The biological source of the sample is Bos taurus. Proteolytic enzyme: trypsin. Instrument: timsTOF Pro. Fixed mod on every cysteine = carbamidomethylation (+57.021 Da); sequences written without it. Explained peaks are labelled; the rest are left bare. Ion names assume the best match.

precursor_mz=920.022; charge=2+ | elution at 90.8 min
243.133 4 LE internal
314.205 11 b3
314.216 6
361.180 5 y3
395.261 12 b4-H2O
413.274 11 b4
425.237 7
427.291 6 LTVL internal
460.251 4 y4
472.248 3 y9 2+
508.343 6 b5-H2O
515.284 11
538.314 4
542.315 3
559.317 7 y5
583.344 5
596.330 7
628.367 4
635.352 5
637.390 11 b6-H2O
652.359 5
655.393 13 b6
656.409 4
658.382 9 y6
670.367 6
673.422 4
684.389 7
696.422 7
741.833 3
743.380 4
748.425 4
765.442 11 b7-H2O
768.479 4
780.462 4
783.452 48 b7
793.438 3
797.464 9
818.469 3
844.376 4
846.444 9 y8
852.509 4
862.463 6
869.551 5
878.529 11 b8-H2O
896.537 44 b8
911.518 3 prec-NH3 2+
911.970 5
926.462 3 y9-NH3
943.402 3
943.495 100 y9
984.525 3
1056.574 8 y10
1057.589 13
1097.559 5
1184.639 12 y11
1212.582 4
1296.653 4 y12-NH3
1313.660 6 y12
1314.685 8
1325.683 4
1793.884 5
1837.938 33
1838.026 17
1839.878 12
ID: VLTVLEQIPGMVVVADR (prob. 99%)
Modified residues: none
Elemental formula: C82H143N21O24S
Calculated mass: 1838.0336 Da
Matched intensity: 59%
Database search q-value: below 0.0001
Protein's organism: Bos taurus
Order not fixed by the main ion series: V1-T3, G10-M11, A15-R17